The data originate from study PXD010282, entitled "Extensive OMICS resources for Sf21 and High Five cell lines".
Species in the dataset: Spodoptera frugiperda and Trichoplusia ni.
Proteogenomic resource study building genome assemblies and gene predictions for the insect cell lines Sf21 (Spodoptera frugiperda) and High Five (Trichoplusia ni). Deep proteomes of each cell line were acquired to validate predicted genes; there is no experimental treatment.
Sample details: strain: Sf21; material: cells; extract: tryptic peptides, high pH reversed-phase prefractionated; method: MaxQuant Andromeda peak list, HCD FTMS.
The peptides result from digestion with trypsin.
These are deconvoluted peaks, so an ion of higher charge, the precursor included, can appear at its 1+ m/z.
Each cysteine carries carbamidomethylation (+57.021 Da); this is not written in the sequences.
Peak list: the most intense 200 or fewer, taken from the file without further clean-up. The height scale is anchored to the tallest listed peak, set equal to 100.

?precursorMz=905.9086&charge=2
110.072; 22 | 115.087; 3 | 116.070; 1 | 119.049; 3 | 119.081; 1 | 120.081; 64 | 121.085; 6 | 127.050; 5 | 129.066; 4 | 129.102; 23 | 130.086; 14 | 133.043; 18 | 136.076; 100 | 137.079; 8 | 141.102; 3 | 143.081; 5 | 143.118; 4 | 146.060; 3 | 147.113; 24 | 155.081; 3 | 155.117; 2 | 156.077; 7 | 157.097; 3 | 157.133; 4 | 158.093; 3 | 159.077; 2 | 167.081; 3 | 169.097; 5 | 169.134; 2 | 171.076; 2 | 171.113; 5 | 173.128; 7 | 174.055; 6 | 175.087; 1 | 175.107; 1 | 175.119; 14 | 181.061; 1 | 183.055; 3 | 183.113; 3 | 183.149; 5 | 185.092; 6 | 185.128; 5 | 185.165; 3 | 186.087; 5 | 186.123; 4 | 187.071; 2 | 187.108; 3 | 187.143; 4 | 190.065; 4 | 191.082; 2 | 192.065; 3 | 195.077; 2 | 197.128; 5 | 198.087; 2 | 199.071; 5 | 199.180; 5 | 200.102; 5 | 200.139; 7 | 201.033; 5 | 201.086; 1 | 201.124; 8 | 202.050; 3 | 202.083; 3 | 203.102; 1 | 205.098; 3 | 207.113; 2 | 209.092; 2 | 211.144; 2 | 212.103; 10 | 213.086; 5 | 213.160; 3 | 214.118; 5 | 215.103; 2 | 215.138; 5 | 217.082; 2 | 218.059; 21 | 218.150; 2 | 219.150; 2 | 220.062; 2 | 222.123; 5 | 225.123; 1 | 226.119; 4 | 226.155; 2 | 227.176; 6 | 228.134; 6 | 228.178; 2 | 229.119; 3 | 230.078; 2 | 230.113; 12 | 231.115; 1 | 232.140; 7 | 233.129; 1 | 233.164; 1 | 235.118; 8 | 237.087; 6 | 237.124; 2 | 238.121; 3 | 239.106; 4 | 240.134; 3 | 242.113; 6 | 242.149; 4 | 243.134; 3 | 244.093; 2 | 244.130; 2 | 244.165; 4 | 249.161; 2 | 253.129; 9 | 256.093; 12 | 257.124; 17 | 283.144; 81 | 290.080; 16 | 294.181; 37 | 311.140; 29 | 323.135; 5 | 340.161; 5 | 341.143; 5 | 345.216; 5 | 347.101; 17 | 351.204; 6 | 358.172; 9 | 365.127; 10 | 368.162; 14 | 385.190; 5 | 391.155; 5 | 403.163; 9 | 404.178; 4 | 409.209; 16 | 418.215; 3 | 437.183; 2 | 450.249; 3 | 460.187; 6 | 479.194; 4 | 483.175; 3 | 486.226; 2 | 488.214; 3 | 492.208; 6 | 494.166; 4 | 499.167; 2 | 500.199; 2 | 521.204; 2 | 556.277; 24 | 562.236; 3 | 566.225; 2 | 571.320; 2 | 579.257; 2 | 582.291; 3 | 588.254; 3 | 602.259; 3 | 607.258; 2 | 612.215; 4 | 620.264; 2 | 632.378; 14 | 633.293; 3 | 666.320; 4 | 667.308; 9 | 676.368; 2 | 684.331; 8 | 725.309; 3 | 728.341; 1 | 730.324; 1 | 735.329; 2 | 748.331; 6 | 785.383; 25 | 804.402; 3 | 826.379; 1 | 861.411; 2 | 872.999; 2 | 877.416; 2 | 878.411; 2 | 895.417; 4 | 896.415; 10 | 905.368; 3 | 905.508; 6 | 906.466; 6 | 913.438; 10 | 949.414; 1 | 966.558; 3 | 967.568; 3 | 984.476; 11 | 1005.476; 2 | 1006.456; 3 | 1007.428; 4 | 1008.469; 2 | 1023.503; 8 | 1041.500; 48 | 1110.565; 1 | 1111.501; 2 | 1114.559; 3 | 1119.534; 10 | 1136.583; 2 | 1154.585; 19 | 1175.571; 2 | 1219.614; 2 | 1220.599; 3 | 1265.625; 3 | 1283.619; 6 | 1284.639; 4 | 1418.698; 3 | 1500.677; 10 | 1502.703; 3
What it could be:
- YFGCELGAQTQFDFK: confident, 99%
PTMs: only the fixed ones
Molecular formula: C83H115N19O25S
Calculated monoisotopic mass: 1809.8032 Da
Mass error: -0.3 ppm
Bonds covered: 13 of 14
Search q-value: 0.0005
Identified fragments: 120.081: imm(F), 121.085: imm(F) M+1, 129.066: internal-GA, 129.102: y1-H2O, 130.086: y1-NH3, 133.043: imm(C(cam)), 136.076: imm(Y), 137.079: imm(Y) M+1, 143.118: internal-LG-CO, 147.113: y1, 171.113: internal-LG, 190.065: internal-GC-CO, 200.102: internal-AQ, 205.098: internal-FG, 212.103: internal-QT-H2O, 215.138: internal-EL-CO, 218.059: internal-GC, 225.123: internal-EL-H2O, 230.113: internal-QT, 231.115: internal-QT M+1, 242.149: internal-LGA, 243.134: internal-EL, 257.124: internal-GAQ, 283.144: a2, 290.080: internal-CE, 294.181: y2, 311.140: b2, 340.161: a3, 347.101: internal-GCE, 358.172: internal-QTQ, 365.127: internal-FGC, 368.162: b3, 403.163: internal-CEL, 409.209: y3, 460.187: internal-GCEL, 492.208: internal-TQFD, 556.277: y4, 666.320: y5-H2O, 667.308: y5-NH3, 684.331: y5, 785.383: y6, 896.415: y7-NH3, 913.438: y7, 984.476: y8, 1041.500: y9, 1136.583: y10-H2O, 1154.585: y10, 1265.625: y11-H2O, 1283.619: y11, 1500.677: y13